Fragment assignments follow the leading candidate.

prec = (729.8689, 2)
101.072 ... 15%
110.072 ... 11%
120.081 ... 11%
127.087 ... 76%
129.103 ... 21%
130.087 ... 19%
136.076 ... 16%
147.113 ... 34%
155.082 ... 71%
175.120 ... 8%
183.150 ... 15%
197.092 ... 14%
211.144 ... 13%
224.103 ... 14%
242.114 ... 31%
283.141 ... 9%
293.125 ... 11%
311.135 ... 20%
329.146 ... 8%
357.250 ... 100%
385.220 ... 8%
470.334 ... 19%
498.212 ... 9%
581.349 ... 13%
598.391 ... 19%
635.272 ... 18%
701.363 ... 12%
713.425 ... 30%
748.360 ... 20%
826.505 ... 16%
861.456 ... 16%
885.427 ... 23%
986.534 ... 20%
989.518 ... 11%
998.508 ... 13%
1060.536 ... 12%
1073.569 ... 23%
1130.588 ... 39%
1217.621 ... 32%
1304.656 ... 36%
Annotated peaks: 147.113 is y_1, 357.250 is y_3, 470.334 is y_4, 598.391 is y_5, 713.425 is y_6, 826.505 is y_7, 986.534 is y_8, 1073.569 is y_9, 1130.588 is y_10, 1217.621 is y_11, 1304.656 is y_12, 701.363 is y_13(2+), 155.082 is b_2, 242.114 is b_3, 329.146 is b_4, 129.103 is y_1-H2O, 130.087 is y_1-NH3, 224.103 is b_3-H2O, 311.135 is b_4-H2O, 127.087 is a_2, 183.150 is int LP-CO, 211.144 is int LP, 101.072 is Imm-Q
Proposed peptides:
- GPSSGSC(+57.02)IDQLPIK (confidence 99%)
Modifications: carbamidomethylation on C7
Chemical formula: C61H103N17O22S
Mass error: +3.3 ppm
Matched intensity: 75%
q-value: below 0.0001
From protein: Synaptotagmin-11 (SYT11, Q9BT88)
Protein's organism: Homo sapiens
Measured neutral mass: 1457.723 Da
Order taken from the database: P12-I13

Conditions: Organisms in this study: Homo sapiens and Mus musculus. Digestion: trypsin. These are HCD spectra acquired on Q Exactive.